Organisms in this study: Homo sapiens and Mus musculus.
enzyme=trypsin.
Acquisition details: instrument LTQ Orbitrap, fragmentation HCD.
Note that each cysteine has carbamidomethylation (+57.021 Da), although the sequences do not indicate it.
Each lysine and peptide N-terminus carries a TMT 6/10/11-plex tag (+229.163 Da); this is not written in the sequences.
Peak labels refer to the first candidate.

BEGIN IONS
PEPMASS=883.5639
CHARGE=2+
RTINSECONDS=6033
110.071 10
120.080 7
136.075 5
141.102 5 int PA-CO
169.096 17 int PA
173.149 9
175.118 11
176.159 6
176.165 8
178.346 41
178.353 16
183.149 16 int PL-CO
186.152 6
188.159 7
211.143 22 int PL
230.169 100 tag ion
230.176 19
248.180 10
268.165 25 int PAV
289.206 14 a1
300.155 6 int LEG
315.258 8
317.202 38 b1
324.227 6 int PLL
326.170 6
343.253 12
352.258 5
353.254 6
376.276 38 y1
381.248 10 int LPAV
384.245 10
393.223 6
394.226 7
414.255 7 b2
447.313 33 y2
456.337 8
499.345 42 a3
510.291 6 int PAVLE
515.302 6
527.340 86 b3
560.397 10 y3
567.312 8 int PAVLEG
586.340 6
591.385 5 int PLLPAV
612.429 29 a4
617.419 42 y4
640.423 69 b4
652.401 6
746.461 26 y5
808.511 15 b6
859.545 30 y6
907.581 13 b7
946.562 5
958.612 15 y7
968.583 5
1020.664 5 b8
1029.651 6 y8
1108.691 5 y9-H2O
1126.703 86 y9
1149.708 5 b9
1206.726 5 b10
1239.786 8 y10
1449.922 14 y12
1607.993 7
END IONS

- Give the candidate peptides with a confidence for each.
  SPLLPAVLEGLAK (prob. 0.99)